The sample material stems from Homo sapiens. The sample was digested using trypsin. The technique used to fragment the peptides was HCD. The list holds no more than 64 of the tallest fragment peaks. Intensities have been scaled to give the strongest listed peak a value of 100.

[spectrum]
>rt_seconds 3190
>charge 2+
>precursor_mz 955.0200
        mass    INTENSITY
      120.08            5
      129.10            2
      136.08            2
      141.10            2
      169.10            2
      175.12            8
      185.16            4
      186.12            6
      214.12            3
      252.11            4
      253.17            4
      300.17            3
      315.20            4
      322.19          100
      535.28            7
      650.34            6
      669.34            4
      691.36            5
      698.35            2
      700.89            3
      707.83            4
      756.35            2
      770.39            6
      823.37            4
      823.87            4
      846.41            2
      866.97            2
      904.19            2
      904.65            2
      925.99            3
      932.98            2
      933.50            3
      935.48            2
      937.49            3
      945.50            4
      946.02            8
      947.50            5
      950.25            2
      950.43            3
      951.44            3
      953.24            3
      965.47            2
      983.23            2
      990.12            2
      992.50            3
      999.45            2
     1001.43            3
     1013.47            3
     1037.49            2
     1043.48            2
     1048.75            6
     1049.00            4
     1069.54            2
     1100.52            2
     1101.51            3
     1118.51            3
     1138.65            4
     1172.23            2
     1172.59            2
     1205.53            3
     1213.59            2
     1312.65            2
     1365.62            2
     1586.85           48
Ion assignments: y1 = 175.12; y2 = 322.19; y6 = 770.39; y9 = 1013.47; y11 = 1213.59; y12 = 1312.65; b11 = 1138.65; b15 = 1586.85; b2-NH3 = 253.17; precursor-NH3²⁺ = 946.02; int NV-CO = 186.12; int NV = 214.12; imm F = 120.08; imm Y = 136.08
Candidates, best first:
1. LRNVLVLSGGEGYIDFR as its M+1 isotope (prob. 0.90)
Mods: none
Elemental formula: C86H138N24O25
Taxon: Homo sapiens
Neutral mass: 1908.025 Da (M+1 peak)
Residues the ladder does not order: L1-L5, L7-S8, G9-E11, G12-D15